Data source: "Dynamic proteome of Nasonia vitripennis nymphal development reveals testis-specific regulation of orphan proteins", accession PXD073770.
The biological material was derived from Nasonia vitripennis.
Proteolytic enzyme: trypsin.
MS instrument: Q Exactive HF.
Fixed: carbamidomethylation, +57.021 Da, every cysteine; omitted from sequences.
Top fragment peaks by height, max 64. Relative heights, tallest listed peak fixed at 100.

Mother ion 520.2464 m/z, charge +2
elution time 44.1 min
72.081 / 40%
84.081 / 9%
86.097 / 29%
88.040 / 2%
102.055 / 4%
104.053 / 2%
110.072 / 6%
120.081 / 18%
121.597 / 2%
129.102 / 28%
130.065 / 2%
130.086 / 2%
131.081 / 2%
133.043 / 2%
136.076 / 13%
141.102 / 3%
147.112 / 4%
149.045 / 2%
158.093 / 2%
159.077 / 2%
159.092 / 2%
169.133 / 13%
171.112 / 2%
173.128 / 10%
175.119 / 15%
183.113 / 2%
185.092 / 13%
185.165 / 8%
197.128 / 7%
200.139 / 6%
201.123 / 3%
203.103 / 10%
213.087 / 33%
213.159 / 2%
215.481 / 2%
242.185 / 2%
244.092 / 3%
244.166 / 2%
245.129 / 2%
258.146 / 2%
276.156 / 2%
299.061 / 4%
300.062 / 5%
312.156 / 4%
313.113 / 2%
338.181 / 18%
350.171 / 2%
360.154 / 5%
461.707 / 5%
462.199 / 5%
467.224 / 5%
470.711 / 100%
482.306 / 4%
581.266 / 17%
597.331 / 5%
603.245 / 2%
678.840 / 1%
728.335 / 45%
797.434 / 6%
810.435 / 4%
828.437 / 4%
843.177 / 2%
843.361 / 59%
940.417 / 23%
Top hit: VPDFNEYR (confidence 99%)
Modifications: none
Monoisotopic mass: 1038.4771 Da
Error: +1.1 ppm
From protein: Cytochrome b-c1 complex subunit Rieske, mitochondrial (100114128, A0A7M6UG90)
Order not shown by the fragments: none
Peak assignments: 72.081 [immonium V], 88.040 [immonium D], 102.055 [immonium E], 120.081 [immonium F], 136.076 [immonium Y], 158.093 [y1-NH3], 169.133 [a2], 175.119 [y1], 185.092 [internal PD-CO], 197.128 [b2], 213.087 [internal PD], 244.092 [internal NE], 312.156 [b3], 338.181 [y2], 360.154 [internal PDF], 461.707 [y7-H2O²⁺], 462.199 [y7-NH3²⁺], 467.224 [y3], 470.711 [y7²⁺], 581.266 [y4], 728.335 [y5], 843.361 [y6], 940.417 [y7]